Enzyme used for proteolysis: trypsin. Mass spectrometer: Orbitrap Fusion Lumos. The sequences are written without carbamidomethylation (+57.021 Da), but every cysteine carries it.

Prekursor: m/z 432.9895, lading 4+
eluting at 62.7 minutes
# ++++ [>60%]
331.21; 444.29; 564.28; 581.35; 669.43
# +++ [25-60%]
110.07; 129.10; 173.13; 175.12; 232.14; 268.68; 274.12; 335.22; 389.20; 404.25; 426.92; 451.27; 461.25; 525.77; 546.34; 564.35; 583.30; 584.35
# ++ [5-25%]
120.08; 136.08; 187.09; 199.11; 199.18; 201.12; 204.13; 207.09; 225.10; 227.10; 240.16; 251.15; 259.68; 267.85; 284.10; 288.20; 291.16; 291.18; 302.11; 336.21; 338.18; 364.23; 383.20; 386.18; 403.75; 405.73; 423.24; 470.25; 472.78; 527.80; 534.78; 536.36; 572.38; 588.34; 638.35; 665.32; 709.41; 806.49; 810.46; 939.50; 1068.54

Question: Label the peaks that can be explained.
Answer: 175.12 (y1 +R) | 232.14 (y2 +G) | 331.21 (y3 +V) | 444.29 (y4 +I) | 581.35 (y5 +H) | 291.18 (y5++) | 709.41 (y6 +Q) | 810.46 (y7 +T) | 405.73 (y7++) | 939.50 (y8 +E) | 470.25 (y8++) | 1068.54 (y9 +E) | 534.78 (y9++) | 583.30 (y10++ +P) | 389.20 (y10+++) | 364.23 (b3 +LLH) | 451.27 (b4 +S) | 564.35 (b5 +L) | 461.25 (y8-H2O++) | 525.77 (y9-H2O++) | 546.34 (b5-H2O) | 199.18 (a2) | 536.36 (a5) | 173.13 (internal SL-CO) | 199.11 (internal PE-CO) | 201.12 (internal SL) | 207.09 (internal HS-H2O) | 225.10 (internal HS) | 227.10 (internal PE) | 251.15 (internal LH) | 338.18 (internal LHS) | 110.07 (imm H)

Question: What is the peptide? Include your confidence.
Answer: LLHSLPEETQHIVGR (prob. 99%)

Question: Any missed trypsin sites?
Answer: The peptide contains none.

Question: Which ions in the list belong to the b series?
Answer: b3, b4 and b5.

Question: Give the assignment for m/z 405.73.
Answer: The peak at m/z 405.73 belongs to y7++, i.e. the last 7 residues (TQHIVGR), charge 2+.

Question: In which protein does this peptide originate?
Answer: Nitrogen permease reactivator protein (NPR1, P22211), residues 707 to 721.